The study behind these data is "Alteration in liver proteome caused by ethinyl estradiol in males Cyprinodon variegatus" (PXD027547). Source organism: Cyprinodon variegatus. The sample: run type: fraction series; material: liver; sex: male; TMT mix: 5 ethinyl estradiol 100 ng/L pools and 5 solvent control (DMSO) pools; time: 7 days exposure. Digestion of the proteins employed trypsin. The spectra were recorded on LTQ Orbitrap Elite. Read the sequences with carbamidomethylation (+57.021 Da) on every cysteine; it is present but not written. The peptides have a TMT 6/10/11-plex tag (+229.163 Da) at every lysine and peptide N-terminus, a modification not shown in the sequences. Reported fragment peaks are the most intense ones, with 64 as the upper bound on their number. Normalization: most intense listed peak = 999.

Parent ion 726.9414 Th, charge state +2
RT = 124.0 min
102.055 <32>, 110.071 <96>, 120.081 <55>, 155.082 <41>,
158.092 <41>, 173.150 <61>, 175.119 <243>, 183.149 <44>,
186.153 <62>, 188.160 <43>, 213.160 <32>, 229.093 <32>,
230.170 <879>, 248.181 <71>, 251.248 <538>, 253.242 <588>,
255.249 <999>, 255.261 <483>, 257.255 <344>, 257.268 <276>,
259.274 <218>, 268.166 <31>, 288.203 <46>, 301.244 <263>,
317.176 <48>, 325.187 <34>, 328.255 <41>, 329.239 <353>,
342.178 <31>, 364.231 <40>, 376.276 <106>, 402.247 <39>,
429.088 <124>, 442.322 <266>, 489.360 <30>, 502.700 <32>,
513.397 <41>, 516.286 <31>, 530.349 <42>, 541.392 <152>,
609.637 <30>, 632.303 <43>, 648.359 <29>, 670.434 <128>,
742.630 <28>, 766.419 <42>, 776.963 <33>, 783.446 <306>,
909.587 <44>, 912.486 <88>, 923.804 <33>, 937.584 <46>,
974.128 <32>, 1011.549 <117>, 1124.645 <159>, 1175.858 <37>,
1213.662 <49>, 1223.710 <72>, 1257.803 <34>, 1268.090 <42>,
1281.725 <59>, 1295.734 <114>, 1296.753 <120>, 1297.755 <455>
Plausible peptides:
1. VLVEGPLNNLR [secure, 99%]
Modified residues: only the fixed ones
Mass error: +1.3 ppm
Bond coverage: 8 of 10
Precursor neutral mass: 1451.868 Da
Assignments: cleaved tag 230.170, b(1) 329.239, y(7) 783.446, b(2) 442.322, a(1) 301.244, y(1) 175.119, y(10) 1124.645, b(3) 541.392, b(4) 670.434, y(9) 1011.549, y(8) 912.486, b(7) 937.584, y(2) 288.203, y(7)-NH3 766.419, y(1)-NH3 158.092, a(3) 513.397, y(3) 402.247, int. PLN 325.187, imm E 102.055, int. LNN 342.178, int. GPL 268.166, y(4) 516.286